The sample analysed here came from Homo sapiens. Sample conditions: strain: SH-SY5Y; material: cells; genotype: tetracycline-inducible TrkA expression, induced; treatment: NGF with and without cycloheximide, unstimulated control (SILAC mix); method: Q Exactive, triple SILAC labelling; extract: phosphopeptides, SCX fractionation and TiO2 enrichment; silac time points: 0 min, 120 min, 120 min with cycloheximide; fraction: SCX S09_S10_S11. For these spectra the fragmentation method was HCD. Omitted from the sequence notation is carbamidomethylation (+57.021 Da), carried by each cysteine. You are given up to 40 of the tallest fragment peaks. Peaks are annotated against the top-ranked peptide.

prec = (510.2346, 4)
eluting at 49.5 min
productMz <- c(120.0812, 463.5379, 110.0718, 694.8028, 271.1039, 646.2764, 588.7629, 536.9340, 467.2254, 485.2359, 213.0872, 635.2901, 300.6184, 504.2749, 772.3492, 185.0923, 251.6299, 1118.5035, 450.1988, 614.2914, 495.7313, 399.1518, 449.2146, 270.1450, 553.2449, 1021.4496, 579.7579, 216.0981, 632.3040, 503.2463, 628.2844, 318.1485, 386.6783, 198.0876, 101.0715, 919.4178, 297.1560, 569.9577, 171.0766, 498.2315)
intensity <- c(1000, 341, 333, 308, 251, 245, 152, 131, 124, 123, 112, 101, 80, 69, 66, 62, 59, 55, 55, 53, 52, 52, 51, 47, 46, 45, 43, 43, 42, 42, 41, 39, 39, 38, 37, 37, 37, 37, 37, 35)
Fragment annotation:
| m/z | ion |
|---|---|
| 101.0715 | a1 |
| 110.0718 | imm H |
| 120.0812 | imm F |
| 185.0923 | int. PD-CO |
| 198.0876 | b2-H2O |
| 213.0872 | int. PD |
| 216.0981 | b2 |
| 271.1039 | y2 |
| 297.1560 | b3-H2O |
| 318.1485 | y5(2+) |
| 386.6783 | y6(2+) |
| 399.1518 | int. PDAD |
| 463.5379 | y12(3+) |
| 485.2359 | b5-H2O |
| 495.7313 | y8(2+) |
| 498.2315 | y4 |
| 503.2463 | b5 |
| 553.2449 | y9(2+) |
| 579.7579 | y10-H2O(2+) |
| 588.7629 | y10(2+) |
| 632.3040 | b6-H2O |
| 635.2901 | y5 |
| 646.2764 | y11(2+) |
| 694.8028 | y12(2+) |
| 772.3492 | y6 |
| 919.4178 | y7 |
First choice: QSVTSFPDADAFHHQVHD (near certain, 99%)
Formula: C89H124N26O30 | Calculated monoisotopic mass: 2036.8977 Da | Precursor error: +5.7 ppm | Backbone bonds with an ion: 12 of 17 | Protein: Emerin (EMD, P50402) | Protein positions: 119-136 | Organism: Homo sapiens | Measured neutral mass: 2036.909 Da